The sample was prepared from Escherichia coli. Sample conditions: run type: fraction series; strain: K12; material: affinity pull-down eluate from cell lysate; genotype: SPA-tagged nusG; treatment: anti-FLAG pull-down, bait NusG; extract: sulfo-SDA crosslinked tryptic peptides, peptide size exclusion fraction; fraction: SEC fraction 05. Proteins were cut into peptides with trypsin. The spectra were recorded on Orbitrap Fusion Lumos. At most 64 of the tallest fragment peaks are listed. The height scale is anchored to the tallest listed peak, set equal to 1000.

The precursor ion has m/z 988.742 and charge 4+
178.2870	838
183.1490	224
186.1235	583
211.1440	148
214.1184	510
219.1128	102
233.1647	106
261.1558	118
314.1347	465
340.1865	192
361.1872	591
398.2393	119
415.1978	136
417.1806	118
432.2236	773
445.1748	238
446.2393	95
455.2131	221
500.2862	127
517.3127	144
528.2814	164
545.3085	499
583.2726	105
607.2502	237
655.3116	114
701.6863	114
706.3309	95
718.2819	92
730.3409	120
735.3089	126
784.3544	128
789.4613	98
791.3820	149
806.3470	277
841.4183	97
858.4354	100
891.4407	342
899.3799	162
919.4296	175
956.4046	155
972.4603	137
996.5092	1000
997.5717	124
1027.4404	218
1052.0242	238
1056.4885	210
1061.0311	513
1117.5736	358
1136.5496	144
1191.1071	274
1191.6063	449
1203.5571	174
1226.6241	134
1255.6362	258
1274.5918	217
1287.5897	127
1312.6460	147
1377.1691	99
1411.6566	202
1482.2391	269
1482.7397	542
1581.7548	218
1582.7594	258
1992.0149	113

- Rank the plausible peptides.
  NVFALPTDMPIEDGAFIEPITVGLHAFHLAQGC(cam)ENK
Confidence: secure

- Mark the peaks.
  internal LP-CO = 183.15, a2 = 186.12, internal LP = 211.14, b2 = 214.12, internal FA = 219.11, y2 = 261.16, internal PTD = 314.13, internal PIE = 340.19, b3 = 361.19, b4-NH3 = 415.20, b4 = 432.22, internal PTDM = 445.17, internal PIED = 455.21, a5 = 517.31, b5-NH3 = 528.28, b5 = 545.31, internal PIEDGA = 583.27, y5 = 607.25, internal PTDMPI = 655.31, y12^2 = 706.33, y6-NH3 = 718.28, y6 = 735.31, y14^2 = 791.38, y7 = 806.35, b8 = 858.44, y16^2 = 891.44, y8 = 919.43, y18^2 = 996.51, y19-H2O^2 = 1052.02, y9 = 1056.49, y19^2 = 1061.03, y20^2 = 1117.57, y31^3 = 1136.55, y21^2 = 1191.11, y21^2 isotope = 1191.61, y10 = 1203.56, y22^2 = 1226.62, y11 = 1274.59, y24^2 = 1312.65, y25^2 = 1377.17, y12 = 1411.66, y27^2 = 1482.24, y27^2 isotope = 1482.74, y14 = 1581.75, y14 isotope = 1582.76, y18 = 1992.01

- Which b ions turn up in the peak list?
  b2, b3, b4, b5 and b8.

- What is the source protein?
  Galactitol 1-phosphate 5-dehydrogenase (gatD, P0A9S4), residues 127 to 162.

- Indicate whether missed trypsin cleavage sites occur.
  Missed cleavages: none.

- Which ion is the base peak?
  It is y18^2 at m/z 996.5092: the last 18 residues (PITVGLHAFHLAQGCENK), charge 2+.